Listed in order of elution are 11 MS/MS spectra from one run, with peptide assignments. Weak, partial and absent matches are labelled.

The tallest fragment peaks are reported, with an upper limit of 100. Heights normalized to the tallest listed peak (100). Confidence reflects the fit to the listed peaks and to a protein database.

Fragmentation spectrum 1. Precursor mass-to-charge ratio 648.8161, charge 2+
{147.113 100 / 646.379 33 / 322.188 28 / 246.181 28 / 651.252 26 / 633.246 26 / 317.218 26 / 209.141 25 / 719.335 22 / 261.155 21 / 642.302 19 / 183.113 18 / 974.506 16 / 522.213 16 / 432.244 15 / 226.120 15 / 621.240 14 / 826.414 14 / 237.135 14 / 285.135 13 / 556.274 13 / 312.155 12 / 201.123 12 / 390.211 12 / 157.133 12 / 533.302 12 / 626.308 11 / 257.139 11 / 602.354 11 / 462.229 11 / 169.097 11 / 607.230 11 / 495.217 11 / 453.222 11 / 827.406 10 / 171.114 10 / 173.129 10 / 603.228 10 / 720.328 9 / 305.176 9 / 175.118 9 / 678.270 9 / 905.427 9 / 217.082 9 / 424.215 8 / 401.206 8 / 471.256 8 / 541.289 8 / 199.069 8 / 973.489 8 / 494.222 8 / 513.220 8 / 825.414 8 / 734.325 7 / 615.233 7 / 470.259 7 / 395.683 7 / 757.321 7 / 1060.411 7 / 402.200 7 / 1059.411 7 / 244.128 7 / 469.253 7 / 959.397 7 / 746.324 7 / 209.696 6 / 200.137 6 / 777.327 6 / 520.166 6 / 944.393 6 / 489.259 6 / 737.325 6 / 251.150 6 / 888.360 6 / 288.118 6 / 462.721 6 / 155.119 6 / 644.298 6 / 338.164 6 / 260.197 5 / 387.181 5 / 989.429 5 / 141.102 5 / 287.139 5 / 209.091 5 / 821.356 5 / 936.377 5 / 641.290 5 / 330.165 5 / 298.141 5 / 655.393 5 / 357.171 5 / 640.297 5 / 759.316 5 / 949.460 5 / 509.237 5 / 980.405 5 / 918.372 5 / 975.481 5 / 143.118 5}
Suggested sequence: LSEPAELTDAVK and an aluminium ion in place of three protons (+23.958 Da), position not fixed by the fragments - probable
Fragment annotation: y_1+ = 147.113, y_2+ = 246.181, y_3+ = 317.218, y_4+ = 432.244, y_6+ = 646.379, b_2+ = 201.123, b_3+ = 330.165, b_6+ = 651.252, b_9+ = 980.405, y_9-H2O+ = 949.460, b_2-H2O+ = 183.113, b_3-H2O+ = 312.155, b_6-H2O+ = 633.246, b_7-H2O+ = 746.324, a_2+ = 173.129, prec-NH3++ = 640.297, int(TDA) = 288.118, int(EPA) = 298.141

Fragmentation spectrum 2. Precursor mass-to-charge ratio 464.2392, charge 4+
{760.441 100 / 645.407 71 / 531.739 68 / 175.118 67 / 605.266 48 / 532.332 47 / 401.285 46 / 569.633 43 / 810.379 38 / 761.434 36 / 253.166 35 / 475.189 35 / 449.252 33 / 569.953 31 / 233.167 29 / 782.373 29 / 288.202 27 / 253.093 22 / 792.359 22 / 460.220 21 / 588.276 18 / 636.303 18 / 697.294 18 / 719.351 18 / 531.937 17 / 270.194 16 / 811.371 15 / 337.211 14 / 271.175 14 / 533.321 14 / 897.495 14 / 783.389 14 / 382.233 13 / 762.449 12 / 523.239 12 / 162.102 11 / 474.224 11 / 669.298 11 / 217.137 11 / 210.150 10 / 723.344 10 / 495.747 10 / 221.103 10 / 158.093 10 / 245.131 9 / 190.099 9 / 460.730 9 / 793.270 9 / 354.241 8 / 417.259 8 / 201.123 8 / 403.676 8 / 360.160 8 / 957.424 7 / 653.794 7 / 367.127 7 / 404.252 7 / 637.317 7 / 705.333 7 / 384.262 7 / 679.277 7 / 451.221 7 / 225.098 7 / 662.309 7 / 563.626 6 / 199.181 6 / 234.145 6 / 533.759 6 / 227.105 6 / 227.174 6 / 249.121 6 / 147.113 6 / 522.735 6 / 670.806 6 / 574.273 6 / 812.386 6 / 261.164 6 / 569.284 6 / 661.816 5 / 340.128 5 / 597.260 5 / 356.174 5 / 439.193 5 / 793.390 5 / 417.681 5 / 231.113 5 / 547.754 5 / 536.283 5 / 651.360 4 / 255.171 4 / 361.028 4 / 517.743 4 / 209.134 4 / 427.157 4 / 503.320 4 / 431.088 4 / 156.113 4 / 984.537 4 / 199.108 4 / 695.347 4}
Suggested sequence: FLRPGD(-h2o)DSSHDLMLLR - possible; else FLRPGDD(-h2o)SSHDLMLLR - possible
Too few site-determining ions to place the modification firmly.
Fragment annotation, assuming the first: y_1+ = 175.118, y_2+ = 288.202, y_3+ = 401.285, y_4+ = 532.332, y_5+ = 645.407, y_6+ = 760.441, y_7+ = 897.495, y_7++ = 449.252, y_8+ = 984.537, y_9++ = 536.283, y_12++ = 670.806, y_13++ = 719.351, y_14+++ = 531.937, y_15+++ = 569.633, b_2+ = 261.164, b_3+ = 417.259, b_3++ = 209.134, b_7+ = 783.389, b_9+ = 957.424, b_10++ = 547.754, b_11++ = 605.266, b_12++ = 661.816, y_1-NH3+ = 158.093, y_2-H2O+ = 270.194, y_2-NH3+ = 271.175, y_3-NH3+ = 384.262, y_12-NH3++ = 662.309, a_2+ = 233.167, int(LL-CO) = 199.181, int(LM-CO) = 217.137, int(SH) = 225.098, int(LL) = 227.174, int(LM) = 245.131, int(HD) = 253.093, int(DLM) = 360.160, int(PGD(-h2o)D) = 367.127, int(DSSH) = 427.157

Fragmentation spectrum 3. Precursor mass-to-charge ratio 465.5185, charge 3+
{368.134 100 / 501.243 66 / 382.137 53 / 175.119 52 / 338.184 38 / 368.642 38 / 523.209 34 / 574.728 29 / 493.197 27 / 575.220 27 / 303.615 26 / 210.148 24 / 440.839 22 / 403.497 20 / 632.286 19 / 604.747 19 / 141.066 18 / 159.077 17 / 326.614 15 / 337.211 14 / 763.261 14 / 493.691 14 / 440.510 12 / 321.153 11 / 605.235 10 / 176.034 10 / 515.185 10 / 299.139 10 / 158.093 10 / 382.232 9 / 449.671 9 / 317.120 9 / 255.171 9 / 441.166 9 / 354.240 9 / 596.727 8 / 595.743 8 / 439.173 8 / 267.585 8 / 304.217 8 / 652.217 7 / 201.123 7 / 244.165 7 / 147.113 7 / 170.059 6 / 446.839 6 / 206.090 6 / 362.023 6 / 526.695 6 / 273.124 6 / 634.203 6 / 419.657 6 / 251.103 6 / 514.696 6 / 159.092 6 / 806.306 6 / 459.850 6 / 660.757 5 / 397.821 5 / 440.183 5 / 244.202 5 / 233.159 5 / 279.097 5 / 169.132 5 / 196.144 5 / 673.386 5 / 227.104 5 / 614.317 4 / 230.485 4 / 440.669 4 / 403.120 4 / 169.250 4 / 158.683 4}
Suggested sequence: GEYFVEMYYR and a calcium ion in place of two protons (+37.947 Da), position not fixed by the fragments - probable
Fragment annotation: y_1+ = 175.119, y_2+ = 338.184, y_3+ = 501.243, y_4+ = 632.286, y_6++ = 449.671, y_7++ = 523.209, y_8++ = 604.747, y_8+++ = 403.497, b_6+ = 763.261, y_1-NH3+ = 158.093, y_2-NH3+ = 321.153, y_6-H2O++ = 440.669, y_6-NH3++ = 441.166, y_7-NH3++ = 514.696, y_8-H2O++ = 595.743, y_9-NH3++ = 660.757, a_2+ = 159.077, prec-NH3+++ = 459.850, int(EYF) = 440.183

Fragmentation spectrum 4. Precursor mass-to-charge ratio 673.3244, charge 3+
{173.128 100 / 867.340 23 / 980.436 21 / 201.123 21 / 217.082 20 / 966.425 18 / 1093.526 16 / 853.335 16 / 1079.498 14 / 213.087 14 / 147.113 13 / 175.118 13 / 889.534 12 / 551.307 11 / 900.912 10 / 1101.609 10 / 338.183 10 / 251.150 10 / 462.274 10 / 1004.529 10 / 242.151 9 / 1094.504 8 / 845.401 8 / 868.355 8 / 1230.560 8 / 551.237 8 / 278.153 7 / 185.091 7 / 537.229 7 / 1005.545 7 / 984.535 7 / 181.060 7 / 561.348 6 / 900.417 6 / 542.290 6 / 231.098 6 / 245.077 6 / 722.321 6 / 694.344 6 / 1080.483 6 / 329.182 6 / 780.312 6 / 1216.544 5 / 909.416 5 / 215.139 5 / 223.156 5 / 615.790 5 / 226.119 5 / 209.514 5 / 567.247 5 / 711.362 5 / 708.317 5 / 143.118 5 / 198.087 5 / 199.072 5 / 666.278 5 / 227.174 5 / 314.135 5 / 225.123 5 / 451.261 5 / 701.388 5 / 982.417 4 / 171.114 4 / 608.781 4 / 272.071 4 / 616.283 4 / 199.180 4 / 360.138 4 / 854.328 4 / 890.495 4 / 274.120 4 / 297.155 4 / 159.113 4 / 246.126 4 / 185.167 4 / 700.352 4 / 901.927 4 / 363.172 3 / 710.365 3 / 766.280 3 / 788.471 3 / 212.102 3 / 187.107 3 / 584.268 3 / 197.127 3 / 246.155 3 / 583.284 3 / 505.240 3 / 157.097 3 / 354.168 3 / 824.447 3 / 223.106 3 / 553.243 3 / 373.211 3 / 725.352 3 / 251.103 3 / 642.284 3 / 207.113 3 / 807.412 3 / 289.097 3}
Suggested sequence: SLQC(cam)VSLHLLSNDMC(pam)AR - likely
Fragment annotation: y_1+ = 175.118, y_2+ = 246.155, y_4+ = 551.237, y_5+ = 666.278, y_6+ = 780.312, y_7+ = 867.340, y_8+ = 980.436, y_9+ = 1093.526, y_10+ = 1230.560, y_10++ = 615.790, y_14++ = 845.401, y_15++ = 909.416, b_2+ = 201.123, b_3+ = 329.182, y_15-H2O++ = 900.417, y_15-NH3++ = 900.912, b_13-H2O++ = 725.352, a_2+ = 173.128, int(SLH) = 338.183

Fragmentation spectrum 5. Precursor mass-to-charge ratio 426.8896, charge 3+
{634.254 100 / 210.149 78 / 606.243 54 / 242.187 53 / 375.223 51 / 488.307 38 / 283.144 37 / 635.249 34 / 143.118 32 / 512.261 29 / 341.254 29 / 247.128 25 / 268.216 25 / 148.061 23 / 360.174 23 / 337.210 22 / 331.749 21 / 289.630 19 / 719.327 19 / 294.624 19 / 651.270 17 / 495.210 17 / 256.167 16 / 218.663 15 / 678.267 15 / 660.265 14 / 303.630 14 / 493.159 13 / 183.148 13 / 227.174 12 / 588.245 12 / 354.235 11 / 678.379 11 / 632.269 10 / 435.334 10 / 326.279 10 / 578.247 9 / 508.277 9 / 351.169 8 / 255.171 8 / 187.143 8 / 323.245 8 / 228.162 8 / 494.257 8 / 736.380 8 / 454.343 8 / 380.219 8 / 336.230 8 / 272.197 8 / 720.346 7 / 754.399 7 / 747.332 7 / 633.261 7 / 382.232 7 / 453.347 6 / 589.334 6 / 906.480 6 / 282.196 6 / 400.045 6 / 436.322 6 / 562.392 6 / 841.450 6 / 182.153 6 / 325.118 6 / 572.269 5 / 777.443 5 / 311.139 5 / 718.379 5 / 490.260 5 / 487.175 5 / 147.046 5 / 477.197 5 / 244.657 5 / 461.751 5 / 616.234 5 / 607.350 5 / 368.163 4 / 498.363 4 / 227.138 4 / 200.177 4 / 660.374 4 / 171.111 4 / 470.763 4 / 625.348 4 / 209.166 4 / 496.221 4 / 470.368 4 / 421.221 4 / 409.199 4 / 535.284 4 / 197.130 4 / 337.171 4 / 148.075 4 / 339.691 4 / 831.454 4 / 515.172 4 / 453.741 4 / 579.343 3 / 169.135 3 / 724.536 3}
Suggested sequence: FYTIEILKVE with an aluminium ion in place of three protons (+23.958 Da); the site is not settled - probable
Fragment annotation: y_1+ = 148.061, y_2+ = 247.128, y_3+ = 375.223, y_4+ = 488.307, y_4++ = 244.657, y_6+ = 754.399, b_2+ = 311.139, b_5+ = 678.267, y_6-H2O+ = 736.380, b_5-H2O+ = 660.265, a_2+ = 283.144

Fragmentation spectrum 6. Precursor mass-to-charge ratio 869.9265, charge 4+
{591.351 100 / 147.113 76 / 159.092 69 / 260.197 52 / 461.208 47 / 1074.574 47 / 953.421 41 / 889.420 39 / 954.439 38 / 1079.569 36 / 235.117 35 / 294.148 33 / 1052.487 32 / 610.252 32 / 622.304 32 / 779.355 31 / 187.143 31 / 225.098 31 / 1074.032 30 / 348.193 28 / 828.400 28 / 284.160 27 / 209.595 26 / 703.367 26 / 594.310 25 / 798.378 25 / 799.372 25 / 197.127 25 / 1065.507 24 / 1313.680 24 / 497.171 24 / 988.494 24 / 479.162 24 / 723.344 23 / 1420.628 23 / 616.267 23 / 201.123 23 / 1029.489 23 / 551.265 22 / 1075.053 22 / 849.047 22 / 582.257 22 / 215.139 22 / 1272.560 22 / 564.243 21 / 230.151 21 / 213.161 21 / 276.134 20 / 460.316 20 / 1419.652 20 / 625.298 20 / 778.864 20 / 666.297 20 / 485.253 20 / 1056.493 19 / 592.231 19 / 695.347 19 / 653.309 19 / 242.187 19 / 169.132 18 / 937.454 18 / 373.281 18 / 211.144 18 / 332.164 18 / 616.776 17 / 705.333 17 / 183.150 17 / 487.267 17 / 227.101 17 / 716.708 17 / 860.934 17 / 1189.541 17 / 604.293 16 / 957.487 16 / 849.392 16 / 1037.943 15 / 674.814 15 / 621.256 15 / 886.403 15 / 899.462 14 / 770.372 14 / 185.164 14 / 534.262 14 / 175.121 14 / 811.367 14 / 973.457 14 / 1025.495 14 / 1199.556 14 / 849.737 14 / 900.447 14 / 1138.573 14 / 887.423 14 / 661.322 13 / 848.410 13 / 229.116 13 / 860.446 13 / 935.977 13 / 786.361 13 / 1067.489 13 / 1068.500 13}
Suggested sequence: unassigned

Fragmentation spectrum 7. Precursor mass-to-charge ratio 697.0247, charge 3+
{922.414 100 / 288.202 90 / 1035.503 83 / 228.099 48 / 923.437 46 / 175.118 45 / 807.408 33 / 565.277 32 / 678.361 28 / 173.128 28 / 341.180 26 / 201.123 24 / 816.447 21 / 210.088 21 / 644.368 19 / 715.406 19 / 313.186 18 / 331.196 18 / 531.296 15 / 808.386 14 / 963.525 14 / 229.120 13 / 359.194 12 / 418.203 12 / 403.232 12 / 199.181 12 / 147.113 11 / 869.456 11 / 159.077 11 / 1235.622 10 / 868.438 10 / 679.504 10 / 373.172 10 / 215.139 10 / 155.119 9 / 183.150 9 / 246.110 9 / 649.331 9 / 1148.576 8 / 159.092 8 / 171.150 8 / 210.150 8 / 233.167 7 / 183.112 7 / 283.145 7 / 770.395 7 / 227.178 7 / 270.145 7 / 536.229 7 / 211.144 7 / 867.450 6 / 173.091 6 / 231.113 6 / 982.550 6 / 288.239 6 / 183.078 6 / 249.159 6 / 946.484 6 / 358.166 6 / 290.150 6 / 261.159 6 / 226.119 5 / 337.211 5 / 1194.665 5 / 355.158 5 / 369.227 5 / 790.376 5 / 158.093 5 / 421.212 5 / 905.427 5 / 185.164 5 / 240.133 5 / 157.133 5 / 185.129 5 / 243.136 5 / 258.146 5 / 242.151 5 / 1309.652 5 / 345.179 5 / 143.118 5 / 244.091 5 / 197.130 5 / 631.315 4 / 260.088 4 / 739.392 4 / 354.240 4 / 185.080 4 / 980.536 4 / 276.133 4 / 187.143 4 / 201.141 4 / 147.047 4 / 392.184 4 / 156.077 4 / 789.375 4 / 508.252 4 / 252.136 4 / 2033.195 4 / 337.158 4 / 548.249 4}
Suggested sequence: IDSGLYLGSGYFTAIQN(deam)LR - confident
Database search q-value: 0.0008 | Stretches of unproven order: I1-D2, S3-G4, L5-Y6, L7-Y11
Fragment annotation: y_1+ = 175.118, y_2+ = 288.202, y_3+ = 403.232, y_4+ = 531.296, y_5+ = 644.368, y_6+ = 715.406, y_7+ = 816.447, y_8+ = 963.525, b_2+ = 229.120, b_4+ = 373.172, b_6+ = 649.331, y_1-NH3+ = 158.093, y_8-NH3+ = 946.484, y_12-H2O+ = 1309.652, b_4-H2O+ = 355.158, b_6-H2O+ = 631.315, a_2+ = 201.123, a_4+ = 345.179, int(SGL-H2O) = 240.133, int(SGL) = 258.146, int(DSG) = 260.088, int(AIQ) = 313.186

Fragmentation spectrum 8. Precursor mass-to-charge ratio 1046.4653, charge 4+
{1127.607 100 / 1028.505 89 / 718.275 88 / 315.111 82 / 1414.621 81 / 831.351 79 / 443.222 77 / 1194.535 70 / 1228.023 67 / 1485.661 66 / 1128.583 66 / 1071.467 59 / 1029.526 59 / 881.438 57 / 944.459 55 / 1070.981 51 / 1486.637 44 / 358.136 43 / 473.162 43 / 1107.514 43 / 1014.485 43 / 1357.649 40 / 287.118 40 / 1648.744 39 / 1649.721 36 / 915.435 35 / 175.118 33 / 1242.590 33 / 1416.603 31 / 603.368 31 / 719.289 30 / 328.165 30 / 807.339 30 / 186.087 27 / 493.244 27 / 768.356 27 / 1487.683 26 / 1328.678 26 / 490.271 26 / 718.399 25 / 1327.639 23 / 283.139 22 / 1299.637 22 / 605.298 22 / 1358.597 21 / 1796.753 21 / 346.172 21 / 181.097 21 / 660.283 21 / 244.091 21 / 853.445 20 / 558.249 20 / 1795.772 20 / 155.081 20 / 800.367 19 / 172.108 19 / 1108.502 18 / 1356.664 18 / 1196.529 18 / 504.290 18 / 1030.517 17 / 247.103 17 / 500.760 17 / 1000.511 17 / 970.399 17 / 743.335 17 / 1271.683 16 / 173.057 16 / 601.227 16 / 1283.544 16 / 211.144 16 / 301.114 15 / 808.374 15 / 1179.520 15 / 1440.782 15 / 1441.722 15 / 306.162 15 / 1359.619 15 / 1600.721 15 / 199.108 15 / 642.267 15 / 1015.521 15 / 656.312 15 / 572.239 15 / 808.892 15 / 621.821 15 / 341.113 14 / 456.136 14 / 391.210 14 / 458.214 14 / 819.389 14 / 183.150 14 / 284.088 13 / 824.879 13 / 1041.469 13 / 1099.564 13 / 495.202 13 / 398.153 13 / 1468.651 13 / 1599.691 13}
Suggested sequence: IPVGHVDYFVN(deam)GGQDQPGC(cam)PTFFYAGYSYLIC(cam)DHMR at M+1 - probable
Stretches of unproven order: I1-P2, V3-H5, Q14-D15, G18-C19, P20-F22, G26-Y27
Fragment annotation: y_1+ = 175.118, y_2+ = 306.162, y_3+ = 443.222, y_4+ = 558.249, y_5+ = 718.275, y_6+ = 831.351, y_7+ = 944.459, y_8+ = 1107.514, y_9+ = 1194.535, y_11+ = 1414.621, y_12+ = 1485.661, y_12++ = 743.335, y_13+ = 1648.744, y_13++ = 824.879, y_14+ = 1795.772, y_17++ = 1070.981, y_19++ = 1179.520, y_20++ = 1228.023, b_2+ = 211.144, b_5+ = 504.290, b_6+ = 603.368, b_7+ = 718.399, b_8+ = 881.438, b_9+ = 1028.505, b_10+ = 1127.607, b_11++ = 621.821, b_12+ = 1299.637, b_13+ = 1356.664, b_15++ = 800.367, y_12-NH3+ = 1468.651, y_21-NH3++ = 1283.544, a_2+ = 183.150, int(PG) = 155.081, int(N(deam)G) = 173.057, int(PT-H2O) = 181.097, int(GQ) = 186.087, int(PT) = 199.108, int(QD) = 244.091, int(QPG) = 283.139, int(GQD) = 301.114, int(PGC(cam)) = 315.111, int(N(deam)GGQ) = 358.136, int(PVGH) = 391.210, int(PTFF) = 493.244, int(PTFFY) = 656.312, int(PGC(cam)PTF) = 660.283

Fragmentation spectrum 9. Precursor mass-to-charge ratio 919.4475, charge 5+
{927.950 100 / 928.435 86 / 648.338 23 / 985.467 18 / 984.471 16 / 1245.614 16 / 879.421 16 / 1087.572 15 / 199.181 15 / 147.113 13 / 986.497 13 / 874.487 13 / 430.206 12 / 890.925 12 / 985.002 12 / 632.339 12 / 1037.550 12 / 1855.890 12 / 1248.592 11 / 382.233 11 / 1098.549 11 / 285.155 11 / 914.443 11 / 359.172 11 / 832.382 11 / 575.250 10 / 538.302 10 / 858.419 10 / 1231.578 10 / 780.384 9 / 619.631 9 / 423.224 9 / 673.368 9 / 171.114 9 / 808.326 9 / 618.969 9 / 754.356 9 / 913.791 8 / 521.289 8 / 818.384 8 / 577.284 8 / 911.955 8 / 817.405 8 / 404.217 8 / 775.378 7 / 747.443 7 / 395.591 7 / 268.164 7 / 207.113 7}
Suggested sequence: LIM(ox)YSAHDTTVSGLQM(ox)ALDVYNGLLPPYASC(cam)HLTELYFEK - unlikely
Fragment annotation: y_1+ = 147.113, y_3+ = 423.224, y_14++ = 879.421, y_15++ = 927.950, y_15+++ = 618.969, y_16++ = 984.471, b_11+ = 1248.592, b_15++ = 817.405, b_16++ = 890.925, a_2+ = 199.181

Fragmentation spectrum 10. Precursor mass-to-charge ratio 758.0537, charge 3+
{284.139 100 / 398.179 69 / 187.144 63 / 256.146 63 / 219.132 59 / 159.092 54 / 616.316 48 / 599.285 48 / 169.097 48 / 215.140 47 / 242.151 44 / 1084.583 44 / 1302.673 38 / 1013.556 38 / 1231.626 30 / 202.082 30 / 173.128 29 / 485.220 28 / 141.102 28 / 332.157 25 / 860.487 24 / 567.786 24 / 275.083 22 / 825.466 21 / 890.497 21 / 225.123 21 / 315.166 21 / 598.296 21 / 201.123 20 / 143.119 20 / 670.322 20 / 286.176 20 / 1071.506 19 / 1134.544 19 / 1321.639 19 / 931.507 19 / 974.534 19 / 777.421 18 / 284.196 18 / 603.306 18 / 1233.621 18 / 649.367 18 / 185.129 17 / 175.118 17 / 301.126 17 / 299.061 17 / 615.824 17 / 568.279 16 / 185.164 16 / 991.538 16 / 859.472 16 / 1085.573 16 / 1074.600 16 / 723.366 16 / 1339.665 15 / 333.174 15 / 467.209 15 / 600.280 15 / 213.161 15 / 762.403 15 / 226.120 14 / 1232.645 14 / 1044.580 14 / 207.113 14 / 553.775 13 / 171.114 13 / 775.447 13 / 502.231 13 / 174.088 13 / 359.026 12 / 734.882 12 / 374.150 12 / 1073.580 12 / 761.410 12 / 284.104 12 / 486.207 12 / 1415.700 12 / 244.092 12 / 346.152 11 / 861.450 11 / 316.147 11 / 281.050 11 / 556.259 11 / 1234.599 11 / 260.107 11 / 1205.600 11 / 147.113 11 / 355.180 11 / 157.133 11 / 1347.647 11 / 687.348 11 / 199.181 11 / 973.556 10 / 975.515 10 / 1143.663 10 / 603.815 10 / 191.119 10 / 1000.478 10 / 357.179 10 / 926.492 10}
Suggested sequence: LQDGLLHITTC(cam)SFVAPWNSL - confident
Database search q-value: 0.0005 | Stretches of unproven order: L1-Q2, G4-H7, T10-S12, F13-V14, P16-W17, S19-L20
Fragment annotation: y_2+ = 219.132, y_3+ = 333.174, y_5+ = 616.316, y_6+ = 687.348, b_2+ = 242.151, b_3+ = 357.179, b_7+ = 777.421, b_8+ = 890.497, b_9+ = 991.538, b_12+ = 1339.665, y_2-H2O+ = 201.123, y_3-H2O+ = 315.166, y_3-NH3+ = 316.147, y_4-NH3+ = 502.231, y_5-H2O+ = 598.296, y_5-NH3+ = 599.285, y_6-NH3+ = 670.322, y_19-NH3++ = 1071.506, b_2-NH3+ = 225.123, b_9-H2O+ = 973.556, b_9-NH3+ = 974.534, b_10-H2O+ = 1074.600, b_12-H2O+ = 1321.639, int(GLL) = 284.196, int(PWN) = 398.179, imm. W = 159.092

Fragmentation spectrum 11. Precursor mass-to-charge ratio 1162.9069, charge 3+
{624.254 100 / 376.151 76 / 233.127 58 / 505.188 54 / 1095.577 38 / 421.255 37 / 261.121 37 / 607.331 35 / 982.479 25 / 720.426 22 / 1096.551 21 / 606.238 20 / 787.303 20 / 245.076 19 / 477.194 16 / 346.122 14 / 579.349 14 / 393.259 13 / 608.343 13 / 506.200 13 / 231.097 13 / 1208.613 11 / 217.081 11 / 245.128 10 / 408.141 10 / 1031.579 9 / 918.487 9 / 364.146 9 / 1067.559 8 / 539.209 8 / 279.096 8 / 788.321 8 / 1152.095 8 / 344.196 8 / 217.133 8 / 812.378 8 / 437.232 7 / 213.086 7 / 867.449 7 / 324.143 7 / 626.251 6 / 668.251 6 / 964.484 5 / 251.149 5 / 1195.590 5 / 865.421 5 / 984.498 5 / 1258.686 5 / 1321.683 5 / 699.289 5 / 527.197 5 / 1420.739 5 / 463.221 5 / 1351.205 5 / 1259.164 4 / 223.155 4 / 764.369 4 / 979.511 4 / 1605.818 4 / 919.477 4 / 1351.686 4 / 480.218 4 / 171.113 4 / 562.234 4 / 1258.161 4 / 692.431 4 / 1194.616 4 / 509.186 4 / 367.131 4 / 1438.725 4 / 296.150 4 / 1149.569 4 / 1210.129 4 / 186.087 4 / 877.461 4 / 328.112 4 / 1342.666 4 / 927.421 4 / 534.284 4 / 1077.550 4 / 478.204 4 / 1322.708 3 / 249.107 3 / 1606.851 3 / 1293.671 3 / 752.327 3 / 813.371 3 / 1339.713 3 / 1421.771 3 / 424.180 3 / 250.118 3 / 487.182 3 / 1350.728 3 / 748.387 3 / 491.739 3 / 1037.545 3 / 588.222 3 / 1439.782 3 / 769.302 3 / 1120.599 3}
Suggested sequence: AVIHWIM(ox)DIPFVLSANLHGGDLVANYPYDET - confident
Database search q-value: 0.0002 | Stretches of unproven order: A1-V2, I3-H4, P10-F11, V12-H18, G19-D21, Y28-D29, E30-T31
Fragment annotation: y_2+ = 249.107, y_4+ = 527.197, y_5+ = 624.254, y_6+ = 787.303, b_2+ = 171.113, b_4+ = 421.255, b_5+ = 607.331, b_6+ = 720.426, b_7+ = 867.449, b_8+ = 982.479, b_8++ = 491.739, b_9+ = 1095.577, b_11+ = 1339.713, b_18++ = 1037.545, b_21++ = 1152.095, b_22++ = 1208.613, b_23++ = 1258.161, b_24++ = 1293.671, b_25++ = 1350.728, y_2-H2O+ = 231.097, y_3-H2O+ = 346.122, y_4-H2O+ = 509.186, y_5-H2O+ = 606.238, y_6-H2O+ = 769.302, b_8-CH4SO+ = 918.487, b_8-H2O+ = 964.484, b_9-H2O+ = 1077.550, b_11-H2O+ = 1321.683, b_12-H2O+ = 1420.739, a_4+ = 393.259, int(PFV) = 344.196, int(IM(ox)D) = 376.151, int(YDE) = 408.141, int(IHW) = 437.232, int(PYDE) = 505.188, int(YPYD) = 539.209, int(WIM(ox)D) = 562.234

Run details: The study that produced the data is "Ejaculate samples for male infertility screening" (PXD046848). Sample species: Homo sapiens. The sample: material: whole ejaculate; clinical group: healthy normozoospermic fertile. Protease used: trypsin. Instrument: Q Exactive HF.